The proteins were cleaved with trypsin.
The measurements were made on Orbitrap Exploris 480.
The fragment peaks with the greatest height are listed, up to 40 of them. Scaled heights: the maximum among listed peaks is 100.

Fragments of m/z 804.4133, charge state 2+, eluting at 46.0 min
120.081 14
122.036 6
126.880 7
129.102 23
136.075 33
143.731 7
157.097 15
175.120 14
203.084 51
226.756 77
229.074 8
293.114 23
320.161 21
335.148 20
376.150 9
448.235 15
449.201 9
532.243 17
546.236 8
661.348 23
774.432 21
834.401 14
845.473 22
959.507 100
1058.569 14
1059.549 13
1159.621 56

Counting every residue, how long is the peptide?
Peptide length = 13 residues.

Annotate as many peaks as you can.
a1 (129.10) | imm Y (136.08) | b1 (157.10) | y1 (175.12) | internal YE (293.11) | b2 (320.16) | y2 (335.15) | y3 (448.24) | b3 (449.20) | b4-H2O (532.24) | y5 (661.35) | y6 (774.43) | b7 (834.40) | y7 (845.47) | y8 (959.51) | y9 (1058.57) | y10 (1159.62)

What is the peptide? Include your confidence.
[Carbamyl]-IYETVNALNVIC[Carbamidomethyl]R 0.90

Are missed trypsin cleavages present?
No, none.